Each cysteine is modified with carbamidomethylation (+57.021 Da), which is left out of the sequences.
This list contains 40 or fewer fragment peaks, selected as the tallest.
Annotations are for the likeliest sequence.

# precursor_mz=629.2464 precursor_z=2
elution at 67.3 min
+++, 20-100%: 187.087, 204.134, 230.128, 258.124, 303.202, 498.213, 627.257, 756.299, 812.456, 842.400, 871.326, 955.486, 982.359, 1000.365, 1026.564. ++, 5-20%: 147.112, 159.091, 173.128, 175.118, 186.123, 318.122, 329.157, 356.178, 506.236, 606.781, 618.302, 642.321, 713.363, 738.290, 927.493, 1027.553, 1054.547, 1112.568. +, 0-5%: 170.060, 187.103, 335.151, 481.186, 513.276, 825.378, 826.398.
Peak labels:
m/z 175.12: y1 +R
m/z 335.15: y2 +C
m/z 498.21: y3 +Y
m/z 627.26: y4 +E
m/z 756.30: y5 +E
m/z 871.33: y6 +D
m/z 1000.37: y7 +E
m/z 258.12: b2 +AW
m/z 318.12: y2-NH3
m/z 481.19: y3-NH3
m/z 738.29: y5-H2O
m/z 982.36: y7-H2O
m/z 230.13: a2
m/z 159.09: immonium W
Candidate sequences:
1) AWEDEEYCR (99%)
Modifications: only the fixed ones
Calculated mass: 1256.4768 Da
Cleavages seen: 7 of 8
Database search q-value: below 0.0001
Protein: Acetyl-CoA acyltransferase (Bd2070, Q6MLE2)
Protein positions: 348-356
Species: Bdellovibrio bacteriovorus
Measured neutral mass: 1256.478 Da
Residues the ladder does not order: A1-W2

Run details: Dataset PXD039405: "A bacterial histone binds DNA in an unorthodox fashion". Sample conditions: organism: Bdellovibrio bacteriovorus; material: cells; extract: whole cell extract; method: Q Exactive, HCD, 120 min gradient. Cleaved with trypsin. For these spectra the fragmentation method was HCD.